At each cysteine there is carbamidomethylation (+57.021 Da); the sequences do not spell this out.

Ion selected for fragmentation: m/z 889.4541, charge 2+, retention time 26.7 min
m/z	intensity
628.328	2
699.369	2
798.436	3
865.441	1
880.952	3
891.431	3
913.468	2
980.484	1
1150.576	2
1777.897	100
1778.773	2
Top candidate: KEADAIAVDGGEVFTAGK
Conf.: about even
Observed mass: 1776.894 Da
Peak labels:
  1777.897 precursor
  798.436 b8
  880.952 precursor-NH3++
  1150.576 y12
  913.468 b9
  699.369 b7
  628.328 b6
  980.484 y10
  865.441 y9

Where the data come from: The sample: organism: Oncorhynchus mykiss. Protease used: trypsin. Acquired on timsTOF Pro.